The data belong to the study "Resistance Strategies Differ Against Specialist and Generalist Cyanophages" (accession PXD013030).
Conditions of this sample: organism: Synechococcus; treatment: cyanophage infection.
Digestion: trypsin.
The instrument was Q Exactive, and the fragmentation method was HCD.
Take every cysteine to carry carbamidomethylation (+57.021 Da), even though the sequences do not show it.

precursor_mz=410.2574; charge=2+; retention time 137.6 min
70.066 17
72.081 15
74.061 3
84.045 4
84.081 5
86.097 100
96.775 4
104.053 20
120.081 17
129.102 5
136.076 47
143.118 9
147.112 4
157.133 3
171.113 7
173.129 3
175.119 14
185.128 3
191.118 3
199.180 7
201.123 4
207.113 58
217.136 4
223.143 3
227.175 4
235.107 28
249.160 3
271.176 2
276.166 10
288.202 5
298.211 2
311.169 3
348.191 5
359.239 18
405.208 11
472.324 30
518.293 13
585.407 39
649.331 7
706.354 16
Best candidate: AYLIALR
Reliability: 98%
Could also be: nothing close
Mods: none
Observed mass: 818.500 Da
Order not fixed by the main ion series: A1-Y2
Peaks accounted for: L/I immonium at 86.097, Y immonium at 136.076, internal IA-CO at 157.133, y1 at 175.119, internal IA at 185.128, internal LI-CO at 199.180, a2 at 207.113, internal LI at 227.175, b2 at 235.107, y2-NH3 at 271.176, y2 at 288.202, internal LIA at 298.211, b3 at 348.191, y3 at 359.239, y4 at 472.324, y5 at 585.407